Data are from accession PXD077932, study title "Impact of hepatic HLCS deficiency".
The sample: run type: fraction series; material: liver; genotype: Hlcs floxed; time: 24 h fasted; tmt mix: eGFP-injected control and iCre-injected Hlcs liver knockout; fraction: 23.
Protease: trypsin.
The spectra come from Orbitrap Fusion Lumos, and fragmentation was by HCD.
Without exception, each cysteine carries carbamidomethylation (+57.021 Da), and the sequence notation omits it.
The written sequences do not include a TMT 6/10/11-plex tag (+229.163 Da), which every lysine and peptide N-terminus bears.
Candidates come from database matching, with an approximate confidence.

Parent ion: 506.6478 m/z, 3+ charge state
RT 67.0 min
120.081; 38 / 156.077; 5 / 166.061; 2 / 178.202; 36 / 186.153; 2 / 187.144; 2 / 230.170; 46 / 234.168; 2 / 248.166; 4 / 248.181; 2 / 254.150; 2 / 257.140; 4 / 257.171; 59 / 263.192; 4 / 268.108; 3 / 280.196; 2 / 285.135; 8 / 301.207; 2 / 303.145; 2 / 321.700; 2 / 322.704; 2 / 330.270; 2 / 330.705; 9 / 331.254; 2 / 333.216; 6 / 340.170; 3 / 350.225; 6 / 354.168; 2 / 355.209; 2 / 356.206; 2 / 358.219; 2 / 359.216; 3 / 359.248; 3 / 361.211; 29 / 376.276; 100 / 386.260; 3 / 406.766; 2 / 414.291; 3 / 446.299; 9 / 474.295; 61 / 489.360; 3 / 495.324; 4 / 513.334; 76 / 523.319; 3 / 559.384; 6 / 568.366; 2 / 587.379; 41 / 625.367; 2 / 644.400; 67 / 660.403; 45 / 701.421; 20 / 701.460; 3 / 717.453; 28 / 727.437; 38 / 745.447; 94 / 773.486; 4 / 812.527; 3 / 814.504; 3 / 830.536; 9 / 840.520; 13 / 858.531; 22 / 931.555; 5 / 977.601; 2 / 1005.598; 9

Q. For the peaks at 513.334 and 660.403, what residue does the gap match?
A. The residue mass of phenylalanine (F) is 147.068, which matches the gap of 147.069.

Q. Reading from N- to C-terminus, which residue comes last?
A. Lysine, written K.

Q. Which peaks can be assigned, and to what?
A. 376.276 = y1; 513.334 = y2; 257.171 = y2^2; 660.403 = y3; 330.705 = y3^2; 773.486 = y4; 931.555 = y6; 361.211 = b1; 474.295 = b2; 587.379 = b3; 644.400 = b4; 745.447 = b5; 858.531 = b6; 1005.598 = b7; 359.248 = y1-17; 495.324 = y2-18; 727.437 = b5-18; 840.520 = b6-18; 333.216 = a1; 446.299 = a2; 559.384 = a3; 717.453 = a5; 830.536 = a6; 977.601 = a7; 257.140 = internal FH-28; 285.135 = internal FH; 120.081 = Imm-F; 230.170 = whole tag

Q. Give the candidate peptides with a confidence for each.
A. MLIGTIFHK
Reliability: confident, 99%

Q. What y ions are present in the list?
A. y1, y2, y3, y4 and y6.

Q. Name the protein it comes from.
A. Serum paraoxonase/lactonase 3 (Pon3, Q62087), residues 340 to 348.